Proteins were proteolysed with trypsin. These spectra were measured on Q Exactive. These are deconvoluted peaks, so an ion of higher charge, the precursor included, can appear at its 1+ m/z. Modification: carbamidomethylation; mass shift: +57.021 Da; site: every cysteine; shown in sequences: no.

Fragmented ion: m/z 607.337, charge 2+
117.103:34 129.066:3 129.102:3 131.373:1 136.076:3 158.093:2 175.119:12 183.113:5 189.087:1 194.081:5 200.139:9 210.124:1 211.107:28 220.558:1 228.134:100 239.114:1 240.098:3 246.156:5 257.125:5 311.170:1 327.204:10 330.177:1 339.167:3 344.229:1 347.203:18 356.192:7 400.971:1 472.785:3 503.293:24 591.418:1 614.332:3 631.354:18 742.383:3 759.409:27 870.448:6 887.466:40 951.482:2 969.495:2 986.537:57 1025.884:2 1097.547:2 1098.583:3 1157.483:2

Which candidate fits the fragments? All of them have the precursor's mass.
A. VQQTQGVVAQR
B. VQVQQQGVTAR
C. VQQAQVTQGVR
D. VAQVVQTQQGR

VQVQQQGVTAR (B). b and y ions with a match: 4 for A, 10 for B, 4 for C and 1 for D.

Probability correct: 0.99
Ions assigned: 158.09 y1-NH3; 175.12 y1; 200.14 a2; 210.12 b2-H2O; 211.11 b2-NH3; 228.13 b2; 246.16 y2; 257.13 int. QQ; 327.20 b3; 330.18 y3-NH3; 347.20 y3; 356.19 int. QVQ; 503.29 y5; 631.35 y6; 742.38 y7-NH3; 759.41 y7; 870.45 y8-NH3; 887.47 y8; 951.48 b9-NH3; 986.54 y9